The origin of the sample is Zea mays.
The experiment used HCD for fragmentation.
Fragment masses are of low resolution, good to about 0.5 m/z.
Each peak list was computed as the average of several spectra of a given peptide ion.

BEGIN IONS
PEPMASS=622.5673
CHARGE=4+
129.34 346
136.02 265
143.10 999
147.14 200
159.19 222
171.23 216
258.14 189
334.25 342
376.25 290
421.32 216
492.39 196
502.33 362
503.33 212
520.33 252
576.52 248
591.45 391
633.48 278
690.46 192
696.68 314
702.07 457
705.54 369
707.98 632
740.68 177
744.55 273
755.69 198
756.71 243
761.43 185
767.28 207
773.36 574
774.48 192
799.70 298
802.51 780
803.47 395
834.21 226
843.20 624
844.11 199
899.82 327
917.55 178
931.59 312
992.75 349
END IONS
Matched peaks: 147.14 y1 +K, 376.25 y3 +TQ, 576.52 y5 +AE, 802.51 y7 +PE, 931.59 y8 +E, 799.70 y14 2+, 843.20 y15 2+ +S, 899.82 y16 2+ +I, 992.75 y18 2+ +SV, 707.98 y19 3+ +H, 773.36 y21 3+ +PV, 171.23 b2 +GL, 591.45 b6, 690.46 b7 +V, 143.10 a2, 705.54 y6 or y12 2+, 803.47 y7 isotope
Sequence: GLPVHSVISSTQVNHEPEAETQK
How sure: very strong
Other possibilities: none close
Modified residues: none
Monoisotopic mass: 2486.2401 Da
Bond coverage: 12 of 22